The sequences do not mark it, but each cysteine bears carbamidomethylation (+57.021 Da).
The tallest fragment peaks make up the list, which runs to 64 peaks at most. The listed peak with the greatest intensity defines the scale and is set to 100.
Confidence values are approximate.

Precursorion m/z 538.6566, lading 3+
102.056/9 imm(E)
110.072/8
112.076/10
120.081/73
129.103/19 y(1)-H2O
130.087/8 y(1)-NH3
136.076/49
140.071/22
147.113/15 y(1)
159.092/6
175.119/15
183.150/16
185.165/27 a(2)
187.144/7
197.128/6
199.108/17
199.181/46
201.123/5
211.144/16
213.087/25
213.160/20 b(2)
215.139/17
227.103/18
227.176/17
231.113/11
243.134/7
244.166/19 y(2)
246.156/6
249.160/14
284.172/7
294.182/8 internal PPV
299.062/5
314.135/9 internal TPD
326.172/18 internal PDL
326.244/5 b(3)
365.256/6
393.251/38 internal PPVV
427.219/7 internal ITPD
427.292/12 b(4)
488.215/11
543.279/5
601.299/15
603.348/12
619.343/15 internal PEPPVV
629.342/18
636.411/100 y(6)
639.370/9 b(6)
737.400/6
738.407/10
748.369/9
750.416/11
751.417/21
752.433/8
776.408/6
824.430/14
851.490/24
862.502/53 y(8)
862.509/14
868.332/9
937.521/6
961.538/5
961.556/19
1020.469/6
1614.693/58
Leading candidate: IVITPDLPEPPVVPK, 99%
Chemical formula: C77H128N16O21
Share of listed intensity explained: 35%
Bonds covered: 8 of 14
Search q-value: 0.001

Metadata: Sample source (organism): Trypanosoma brucei. The sample: material: cells; time: bloodstream form. The protein sample was treated with trypsin for digestion. Instrument = Q Exactive. Where isotope peaks gave a fragment's charge, it was converted to its singly charged m/z.